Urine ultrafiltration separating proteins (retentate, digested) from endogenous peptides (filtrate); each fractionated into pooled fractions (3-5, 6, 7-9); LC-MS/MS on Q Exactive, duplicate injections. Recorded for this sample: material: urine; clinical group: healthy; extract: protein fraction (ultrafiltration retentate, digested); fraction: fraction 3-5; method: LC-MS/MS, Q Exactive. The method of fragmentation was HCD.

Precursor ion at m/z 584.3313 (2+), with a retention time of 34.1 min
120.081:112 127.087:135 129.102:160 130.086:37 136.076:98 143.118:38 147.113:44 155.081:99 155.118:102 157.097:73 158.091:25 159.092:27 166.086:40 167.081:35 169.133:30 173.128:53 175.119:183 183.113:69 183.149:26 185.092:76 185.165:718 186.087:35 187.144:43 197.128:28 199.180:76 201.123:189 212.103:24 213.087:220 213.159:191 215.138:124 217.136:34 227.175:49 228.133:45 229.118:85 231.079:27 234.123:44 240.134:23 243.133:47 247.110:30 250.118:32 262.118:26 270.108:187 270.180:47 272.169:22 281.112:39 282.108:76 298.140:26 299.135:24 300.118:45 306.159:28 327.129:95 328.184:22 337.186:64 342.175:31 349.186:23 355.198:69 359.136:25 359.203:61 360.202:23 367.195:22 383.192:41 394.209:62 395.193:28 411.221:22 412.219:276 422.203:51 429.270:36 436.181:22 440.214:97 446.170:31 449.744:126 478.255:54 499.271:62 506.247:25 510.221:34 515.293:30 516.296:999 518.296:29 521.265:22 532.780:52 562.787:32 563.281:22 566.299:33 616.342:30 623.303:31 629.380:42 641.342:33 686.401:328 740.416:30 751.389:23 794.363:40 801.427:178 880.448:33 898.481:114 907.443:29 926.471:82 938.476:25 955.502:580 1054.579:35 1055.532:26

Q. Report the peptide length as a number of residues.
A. Length: 11 residues.

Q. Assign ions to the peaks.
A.
| m/z | ion |
|---|---|
| 127.087 | int. GP-CO |
| 129.102 | int. VG-CO |
| 155.081 | int. GP |
| 157.097 | int. VG |
| 158.091 | y1-NH3 |
| 175.119 | y1 |
| 185.092 | int. PD-CO |
| 185.165 | a2 |
| 213.087 | int. PD |
| 213.159 | b2 |
| 270.108 | int. GPD |
| 270.180 | b3 |
| 306.159 | y2 |
| 327.129 | int. GPDG |
| 383.192 | int. PDGI |
| 449.744 | y8++ |
| 478.255 | y9++ |
| 499.271 | y4-NH3 |
| 516.296 | y4 |
| 629.380 | y5 |
| 686.401 | y6 |
| 801.427 | y7 |
| 898.481 | y8 |
| 938.476 | y9-NH3 |
| 955.502 | y9 |
| 1054.579 | y10 |

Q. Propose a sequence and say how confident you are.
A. LVGPDGIPIMR
Match confidence: confident, 99%
Alternatives: none close

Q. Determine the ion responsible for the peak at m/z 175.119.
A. The signal at m/z 175.119 corresponds to y1, namely the last residue (R), charge 1+.

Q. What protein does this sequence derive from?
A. Glutathione peroxidase 3 (GPX3, P22352), residues 187 to 197.